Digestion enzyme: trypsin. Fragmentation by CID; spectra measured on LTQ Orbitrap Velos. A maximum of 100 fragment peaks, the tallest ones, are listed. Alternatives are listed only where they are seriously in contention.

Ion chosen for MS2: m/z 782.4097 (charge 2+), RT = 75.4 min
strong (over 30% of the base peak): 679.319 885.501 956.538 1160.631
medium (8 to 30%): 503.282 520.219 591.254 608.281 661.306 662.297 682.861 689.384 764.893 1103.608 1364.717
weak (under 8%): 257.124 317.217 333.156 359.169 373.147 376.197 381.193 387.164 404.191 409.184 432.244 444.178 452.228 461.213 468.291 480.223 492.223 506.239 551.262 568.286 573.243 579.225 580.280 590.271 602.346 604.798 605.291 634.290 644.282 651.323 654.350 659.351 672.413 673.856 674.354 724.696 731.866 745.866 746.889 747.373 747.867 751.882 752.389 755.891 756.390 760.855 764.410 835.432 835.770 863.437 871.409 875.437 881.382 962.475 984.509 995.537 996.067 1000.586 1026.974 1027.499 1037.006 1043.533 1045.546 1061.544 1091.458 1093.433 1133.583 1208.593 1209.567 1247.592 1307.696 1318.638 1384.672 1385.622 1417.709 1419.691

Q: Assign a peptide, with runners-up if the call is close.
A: AQGFGFAPVSVADAVK (99%)

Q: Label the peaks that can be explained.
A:
257.12 b3
317.22 y3
333.16 internal QGF
376.20 a4
387.16 b4-17
404.19 b4
409.18 internal GFGF
432.24 y4
461.21 b5
503.28 y5
590.27 b6-18
591.25 b6-17
602.35 y6
608.28 b6
651.32 a7
654.35 y13^2
661.31 b7-18
662.30 b7-17
673.86 y14-18^2
674.35 y14-17^2
679.32 b7
682.86 y14^2
689.38 y7
746.89 y15^2
875.44 b9
885.50 y9
956.54 y10
962.48 b10
1043.53 b11-18
1061.54 b11
1103.61 y11
1160.63 y12
1247.59 b13
1307.70 y13
1318.64 b14
1364.72 y14
1417.71 b15